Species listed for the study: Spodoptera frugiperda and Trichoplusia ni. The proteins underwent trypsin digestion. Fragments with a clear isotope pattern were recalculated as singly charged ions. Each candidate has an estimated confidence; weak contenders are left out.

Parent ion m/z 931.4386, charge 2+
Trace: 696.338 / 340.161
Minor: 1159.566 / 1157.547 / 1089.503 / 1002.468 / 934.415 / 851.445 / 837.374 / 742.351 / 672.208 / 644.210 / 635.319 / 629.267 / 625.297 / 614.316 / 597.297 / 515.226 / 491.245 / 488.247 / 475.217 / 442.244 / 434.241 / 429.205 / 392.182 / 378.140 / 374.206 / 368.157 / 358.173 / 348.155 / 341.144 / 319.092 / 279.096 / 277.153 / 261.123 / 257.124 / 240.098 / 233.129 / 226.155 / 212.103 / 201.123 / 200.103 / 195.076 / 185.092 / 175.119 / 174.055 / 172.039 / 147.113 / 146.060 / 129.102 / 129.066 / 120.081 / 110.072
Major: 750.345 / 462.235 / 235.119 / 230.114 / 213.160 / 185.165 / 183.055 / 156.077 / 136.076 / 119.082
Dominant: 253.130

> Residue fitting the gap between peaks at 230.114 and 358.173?
The interval measures 128.059 and matches glutamine (Q), residue mass 128.059.

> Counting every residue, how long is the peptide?
17 residues long.

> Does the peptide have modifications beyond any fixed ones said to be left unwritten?
No.

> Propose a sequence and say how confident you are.
TQQAGSSLSPYLNFDPH
Confidence in the match: 99%

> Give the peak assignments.
253.13  y2
230.11  b2
235.12  y2-H2O
156.08  y1
750.35  internal-PYLNFD
136.08  Imm-Y
1002.47  y8
358.17  b3
110.07  Imm-H
629.27  y5
368.16  y3
1089.50  y9
212.10  b2-H2O
257.12  internal-QAG
742.35  y6
374.21  internal-PYL
488.25  internal-PYLN
348.16  internal-SPY
341.14  b3-NH3
120.08  Imm-F
429.21  b4
515.23  y4
635.32  internal-PYLNF
340.16  b3-H2O

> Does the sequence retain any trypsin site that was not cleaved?
Count: 0.

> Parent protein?
Mitochondrial import inner membrane translocase subunit Tim23 (LOC118277530, A0A2H1WWZ9, Spodoptera frugiperda), residues 17 to 33.

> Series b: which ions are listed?
b2, b3 and b4.